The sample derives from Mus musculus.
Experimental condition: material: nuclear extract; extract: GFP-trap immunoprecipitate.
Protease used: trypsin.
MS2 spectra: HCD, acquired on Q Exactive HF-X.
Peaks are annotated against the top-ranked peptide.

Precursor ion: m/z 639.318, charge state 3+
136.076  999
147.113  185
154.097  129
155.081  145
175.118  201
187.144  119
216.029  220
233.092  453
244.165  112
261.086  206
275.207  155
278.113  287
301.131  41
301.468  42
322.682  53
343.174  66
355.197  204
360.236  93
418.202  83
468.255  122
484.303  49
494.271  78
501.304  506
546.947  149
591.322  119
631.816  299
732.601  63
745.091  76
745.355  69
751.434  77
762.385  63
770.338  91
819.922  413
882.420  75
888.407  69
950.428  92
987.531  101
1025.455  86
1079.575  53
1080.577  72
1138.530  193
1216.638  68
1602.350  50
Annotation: 136.08: imm. Y; 147.11: y1; 261.09: b2-NH3; 275.21: y2; 278.11: b2; 355.20: int PEK; 501.30: y4; 546.95: y15^3; 751.43: y6; 762.39: y14-H2O^2; 819.92: y15^2; 1079.58: y10; 1080.58: y10+i; 1216.64: y11
Top candidate: YNPTSHHAAADHIPEKK 90%
Molecular formula: C84H126N26O26; Calculated monoisotopic mass: 1914.9337 Da; Explained intensity: 50%; Bonds covered: 7 of 16; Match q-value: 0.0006; Protein's organism: Mus musculus